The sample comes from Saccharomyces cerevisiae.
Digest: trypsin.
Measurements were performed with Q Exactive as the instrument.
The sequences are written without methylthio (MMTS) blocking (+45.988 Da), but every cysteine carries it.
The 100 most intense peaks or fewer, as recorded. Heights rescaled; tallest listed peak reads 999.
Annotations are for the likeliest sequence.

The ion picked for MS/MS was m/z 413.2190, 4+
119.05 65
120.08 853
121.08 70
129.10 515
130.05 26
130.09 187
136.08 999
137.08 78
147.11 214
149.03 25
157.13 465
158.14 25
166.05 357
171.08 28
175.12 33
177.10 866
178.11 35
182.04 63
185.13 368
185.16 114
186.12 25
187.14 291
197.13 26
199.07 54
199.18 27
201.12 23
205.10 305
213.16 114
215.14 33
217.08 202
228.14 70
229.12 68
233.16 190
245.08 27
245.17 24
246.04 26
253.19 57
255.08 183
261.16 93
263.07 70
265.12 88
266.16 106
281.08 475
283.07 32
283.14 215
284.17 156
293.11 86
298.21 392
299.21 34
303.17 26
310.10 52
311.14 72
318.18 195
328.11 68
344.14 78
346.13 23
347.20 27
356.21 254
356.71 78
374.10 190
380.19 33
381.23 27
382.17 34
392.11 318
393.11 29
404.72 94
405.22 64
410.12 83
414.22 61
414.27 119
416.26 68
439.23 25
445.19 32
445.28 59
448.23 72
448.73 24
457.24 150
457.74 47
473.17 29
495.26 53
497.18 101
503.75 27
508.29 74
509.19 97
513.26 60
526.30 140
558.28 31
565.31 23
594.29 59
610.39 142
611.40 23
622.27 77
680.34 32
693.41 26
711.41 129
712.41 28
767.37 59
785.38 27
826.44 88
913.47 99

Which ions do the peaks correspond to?
120.08 -> imm F; 121.08 -> imm F M+1; 129.10 -> y(1)-H2O; 130.09 -> y(1)-NH3; 136.08 -> imm Y; 137.08 -> imm Y M+1; 147.11 -> y(1); 157.13 -> a(2); 158.14 -> a(2) M+1; 185.13 -> b(2); 186.12 -> internal GK; 199.07 -> internal ES-H2O; 217.08 -> internal ES; 233.16 -> internal IF-CO; 261.16 -> internal IF; 265.12 -> internal YE-CO; 266.16 -> y(2)-H2O; 283.14 -> internal FY-CO; 284.17 -> y(2); 293.11 -> internal YE; 298.21 -> b(3); 299.21 -> b(3) M+1; 311.14 -> internal FY; 347.20 -> y(6)-H2O(2+); 356.21 -> y(6)(2+); 356.71 -> y(6)(2+) M+1; 380.19 -> internal LEH; 404.72 -> y(7)-H2O(2+); 405.22 -> y(7)-NH3(2+); 445.28 -> b(4); 448.23 -> y(8)-H2O(2+); 448.73 -> y(8)-H2O(2+) M+1; 457.24 -> y(8)(2+); 508.29 -> y(4)-H2O; 526.30 -> y(4); 594.29 -> y(10)-H2O(2+); 693.41 -> y(6)-H2O; 711.41 -> y(6); 712.41 -> y(6) M+1; 826.44 -> y(7); 913.47 -> y(8)

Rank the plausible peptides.
1) AIIFYESN[Deamidated]GKLEHK (99%)

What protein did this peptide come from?
Alcohol dehydrogenase 2 (ADH2, P00331), residues 9 to 22.

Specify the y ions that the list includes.
y1, y2, y4, y6, y7 and y8.

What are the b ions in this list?
b2, b3 and b4.